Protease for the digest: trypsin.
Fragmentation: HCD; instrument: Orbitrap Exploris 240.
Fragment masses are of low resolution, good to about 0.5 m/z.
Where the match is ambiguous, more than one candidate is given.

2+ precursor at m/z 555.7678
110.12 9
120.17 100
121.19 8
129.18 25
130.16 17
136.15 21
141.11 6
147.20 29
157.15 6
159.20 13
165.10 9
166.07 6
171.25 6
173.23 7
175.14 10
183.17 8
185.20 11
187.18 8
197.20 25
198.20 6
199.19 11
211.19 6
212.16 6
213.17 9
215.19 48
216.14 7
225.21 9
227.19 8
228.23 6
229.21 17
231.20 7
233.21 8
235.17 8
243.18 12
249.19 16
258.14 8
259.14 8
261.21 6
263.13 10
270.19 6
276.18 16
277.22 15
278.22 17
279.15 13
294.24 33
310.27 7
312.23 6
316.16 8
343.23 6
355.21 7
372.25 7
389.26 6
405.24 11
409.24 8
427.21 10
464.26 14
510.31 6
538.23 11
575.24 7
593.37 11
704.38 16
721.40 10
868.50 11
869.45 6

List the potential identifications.
ELFQEWMK - 99%

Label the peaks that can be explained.
147.20 is y1 +K | 278.22 is y2 +M | 464.26 is y3 +W | 593.37 is y4 +E | 721.40 is y5 +Q | 868.50 is y6 +F | 243.18 is b2 +EL | 129.18 is y1-H2O | 261.21 is y2-NH3 | 575.24 is y4-H2O | 704.38 is y5-NH3 | 225.21 is b2-H2O | 372.25 is b3-H2O | 215.19 is a2 | 120.17 is imm F | 159.20 is imm W | 869.45 is y6 M+1

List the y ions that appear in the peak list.
y1, y2, y3, y4, y5 and y6.

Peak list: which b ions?
b2.

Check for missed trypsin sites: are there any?
No, none.